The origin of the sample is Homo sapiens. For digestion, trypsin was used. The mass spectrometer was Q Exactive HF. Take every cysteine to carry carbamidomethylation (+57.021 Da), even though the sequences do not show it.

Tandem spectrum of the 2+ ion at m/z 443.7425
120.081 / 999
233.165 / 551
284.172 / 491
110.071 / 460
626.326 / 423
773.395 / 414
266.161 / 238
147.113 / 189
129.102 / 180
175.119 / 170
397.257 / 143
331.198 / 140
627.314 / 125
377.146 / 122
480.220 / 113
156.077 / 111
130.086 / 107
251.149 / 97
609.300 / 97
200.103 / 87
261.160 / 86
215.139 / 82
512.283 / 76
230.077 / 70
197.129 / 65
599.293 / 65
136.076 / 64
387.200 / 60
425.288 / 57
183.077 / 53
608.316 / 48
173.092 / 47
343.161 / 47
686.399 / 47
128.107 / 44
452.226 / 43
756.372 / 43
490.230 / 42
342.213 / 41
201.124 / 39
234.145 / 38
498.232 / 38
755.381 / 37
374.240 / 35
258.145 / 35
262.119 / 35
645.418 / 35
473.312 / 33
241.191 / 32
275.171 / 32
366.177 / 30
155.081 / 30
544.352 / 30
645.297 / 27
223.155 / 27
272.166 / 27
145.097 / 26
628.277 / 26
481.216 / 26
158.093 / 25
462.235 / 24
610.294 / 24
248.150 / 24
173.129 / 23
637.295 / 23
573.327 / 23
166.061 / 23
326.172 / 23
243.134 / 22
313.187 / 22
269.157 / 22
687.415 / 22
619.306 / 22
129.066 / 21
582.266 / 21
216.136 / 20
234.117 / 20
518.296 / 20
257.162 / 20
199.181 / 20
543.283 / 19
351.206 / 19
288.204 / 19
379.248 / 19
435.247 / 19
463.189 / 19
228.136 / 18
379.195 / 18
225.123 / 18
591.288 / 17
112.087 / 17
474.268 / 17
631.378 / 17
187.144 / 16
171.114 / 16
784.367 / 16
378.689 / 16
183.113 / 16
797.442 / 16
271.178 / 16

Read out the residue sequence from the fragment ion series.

For the precursor at m/z 443.7425 in charge state 2+, the neutral mass is 885.470 Da.

y ladder, read from the C-terminal end, beginning with water plus a proton (19.018):
y1 147.113: +128.095 = K
y2 284.172: +137.059 = H
y3 397.257: +113.085 = L/I
y4 512.283: +115.026 = D
y5 626.326: +114.043 = N
y6 773.395: +147.069 = F
Mass difference, last y ion to MH+: 113.08 = L/I

b ladder, starting at 1.007 for a proton, read from the N-terminus:
b2 261.160: +260.153 = a gap that may be F + L/I (this step gives no order)
b4 490.230: +229.070 = a gap that may be D + N (this step gives no order)
Going from the last b ion to the whole peptide (MH+ minus water): 378.24 = an unassigned stretch

This spectrum was matched to LFNDIHK, which has a computed mass of 885.471 Da. The mass differences alone cannot distinguish L from I.

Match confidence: very high, 99%
Assignments: 110.071 (imm. H); 120.081 (imm. F); 129.102 (y1-18); 130.086 (y1-17); 147.113 (y1); 223.155 (int(IH-28)); 230.077 (int(ND)); 233.165 (a2); 251.149 (int(IH)); 261.160 (b2); 262.119 (int(FN)); 266.161 (y2-18); 284.172 (y2); 343.161 (int(NDI)); 366.177 (int(DIH)); 377.146 (int(FND)); 378.689 (y6-17(2+)); 379.248 (y3-18); 387.200 (y6(2+)); 397.257 (y3); 462.235 (a4); 480.220 (int(NDIH)); 490.230 (b4); 512.283 (y4); 608.316 (y5-18); 609.300 (y5-17); 626.326 (y5); 755.381 (y6-18); 756.372 (y6-17); 773.395 (y6)